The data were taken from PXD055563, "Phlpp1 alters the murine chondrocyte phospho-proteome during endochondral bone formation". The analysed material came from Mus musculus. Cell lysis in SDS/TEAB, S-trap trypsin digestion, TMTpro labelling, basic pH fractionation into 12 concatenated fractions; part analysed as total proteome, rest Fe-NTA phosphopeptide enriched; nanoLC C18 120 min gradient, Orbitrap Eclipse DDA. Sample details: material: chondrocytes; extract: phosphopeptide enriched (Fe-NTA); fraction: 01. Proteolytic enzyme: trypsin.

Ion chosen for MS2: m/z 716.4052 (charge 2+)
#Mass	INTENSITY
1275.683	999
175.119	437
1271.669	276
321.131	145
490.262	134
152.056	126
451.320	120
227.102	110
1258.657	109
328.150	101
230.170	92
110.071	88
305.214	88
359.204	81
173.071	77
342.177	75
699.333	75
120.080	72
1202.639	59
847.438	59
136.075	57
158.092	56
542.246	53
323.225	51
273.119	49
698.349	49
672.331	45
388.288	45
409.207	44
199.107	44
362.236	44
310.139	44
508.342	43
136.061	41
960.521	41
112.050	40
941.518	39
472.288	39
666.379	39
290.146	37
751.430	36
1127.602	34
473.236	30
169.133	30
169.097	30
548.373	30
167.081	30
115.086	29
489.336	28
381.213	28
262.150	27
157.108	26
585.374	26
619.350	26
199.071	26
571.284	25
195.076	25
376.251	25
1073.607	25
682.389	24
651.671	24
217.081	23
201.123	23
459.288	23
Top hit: (+304.21)-WQNNLLPSR
Confidence: 0.99
Mods: a TMTpro tag on the N-terminus
Chemical formula: C58[13C]7H103N17[15N]2O17
Monoisotopic mass: 1430.7955 Da
Precursor mass error: +0.3 ppm
Bond coverage: 7 of 8
From protein: Small ribosomal subunit protein uS8 (Rps15a, P62245)
Location: 89-97
Species: Mus musculus
Neutral mass: 1430.796 Da
Assigned peaks: 175.119 is y1 | 262.150 is y2 | 359.204 is y3 | 472.288 is y4 | 585.374 is y5 | 941.518 is y8 | 619.350 is b2 | 847.438 is b4 | 960.521 is b5 | 1073.607 is b6 | 157.108 is y1-H2O | 158.092 is y1-NH3 | 342.177 is y3-NH3 | 682.389 is y6-NH3 | 305.214 is intact tag